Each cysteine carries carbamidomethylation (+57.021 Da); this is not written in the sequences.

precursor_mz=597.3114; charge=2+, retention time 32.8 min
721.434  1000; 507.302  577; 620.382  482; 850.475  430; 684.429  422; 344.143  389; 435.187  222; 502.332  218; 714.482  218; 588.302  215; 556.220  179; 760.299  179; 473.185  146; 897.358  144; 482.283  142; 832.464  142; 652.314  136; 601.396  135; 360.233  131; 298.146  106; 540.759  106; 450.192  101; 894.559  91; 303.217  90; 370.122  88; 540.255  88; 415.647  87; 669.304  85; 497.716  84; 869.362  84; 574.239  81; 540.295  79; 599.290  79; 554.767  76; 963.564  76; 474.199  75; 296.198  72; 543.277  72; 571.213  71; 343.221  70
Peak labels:
* 303.22 = y2
* 360.23 = y3
* 507.30 = y4
* 620.38 = y5
* 721.43 = y6
* 850.48 = y7
* 963.56 = y8
* 482.28 = y8++
* 344.14 = b3
* 473.19 = b4
* 574.24 = b5
* 832.46 = y7-H2O
* 556.22 = b5-H2O
* 669.30 = b6-H2O
* 588.30 = p-H2O++
Shortlist:
* DDLETIFGKR (99%)
Modifications: none
Monoisotopic mass: 1192.6088 Da
Matched intensity: 57%
Order not fixed by the main ion series: K9-R10

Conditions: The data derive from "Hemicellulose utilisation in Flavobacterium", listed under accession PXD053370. The biological source of the sample is Flavobacterium sp. F52. The sample: strain: DSM2064 (UW101); material: whole cells; medium: minimal A medium with xyloglucan. Protein digestion was performed with trypsin. Instrument | Orbitrap Fusion.